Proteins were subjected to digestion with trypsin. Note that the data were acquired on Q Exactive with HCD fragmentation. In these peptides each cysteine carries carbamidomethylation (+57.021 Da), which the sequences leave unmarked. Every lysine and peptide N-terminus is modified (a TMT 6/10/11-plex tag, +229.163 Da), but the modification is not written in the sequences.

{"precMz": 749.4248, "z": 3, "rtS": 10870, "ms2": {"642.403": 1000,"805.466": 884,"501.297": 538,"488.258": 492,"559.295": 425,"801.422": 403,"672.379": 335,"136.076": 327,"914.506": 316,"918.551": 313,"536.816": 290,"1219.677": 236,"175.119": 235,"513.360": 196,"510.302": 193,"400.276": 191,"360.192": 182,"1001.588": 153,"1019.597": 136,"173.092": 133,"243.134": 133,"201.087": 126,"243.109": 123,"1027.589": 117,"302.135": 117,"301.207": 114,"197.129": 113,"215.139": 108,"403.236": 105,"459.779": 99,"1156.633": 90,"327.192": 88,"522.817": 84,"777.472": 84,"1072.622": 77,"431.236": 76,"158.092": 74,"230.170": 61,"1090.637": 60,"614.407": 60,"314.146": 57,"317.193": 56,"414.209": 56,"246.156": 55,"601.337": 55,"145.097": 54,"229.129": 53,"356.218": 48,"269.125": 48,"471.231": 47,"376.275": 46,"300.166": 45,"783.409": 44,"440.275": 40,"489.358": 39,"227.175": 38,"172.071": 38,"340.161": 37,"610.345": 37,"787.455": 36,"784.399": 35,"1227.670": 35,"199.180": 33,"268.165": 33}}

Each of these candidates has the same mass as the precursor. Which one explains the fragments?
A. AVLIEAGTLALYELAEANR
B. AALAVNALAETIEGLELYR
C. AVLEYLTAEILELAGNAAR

The peptide is AVLEYLTAEILELAGNAAR (C).

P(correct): 99%
Identified fragments: immonium Y 136.076 | internal TA-CO 145.097 | y1-NH3 158.092 | internal GN 172.071 | internal TA 173.092 | y1 175.119 | internal LT-H2O 197.129 | internal IL-CO 199.180 | internal AE 201.087 | internal LT 215.139 | internal IL 227.175 | y2-NH3 229.129 | intact tag 230.170 | internal AGN 243.109 | internal LE 243.134 | y2 246.156 | y3-NH3 300.166 | b1 301.207 | internal TAE 302.135 | internal AGNA 314.146 | y3 317.193 | internal EIL 356.218 | b2 400.276 | y4-NH3 414.209 | y4 431.236 | y5-NH3 471.231 | y5 488.258 | b3 513.360 | y6 559.295 | a4 614.407 | b4 642.403 | y7 672.379 | a5 777.472 | y8-H2O 783.409 | y8-NH3 784.399 | b5-H2O 787.455 | y8 801.422 | b5 805.466 | y9 914.506 | b6 918.551 | b7-H2O 1001.588 | b7 1019.597 | y10 1027.589 | b8-H2O 1072.622 | b8 1090.637 | y11 1156.633 | b9 1219.677 | y12 1227.670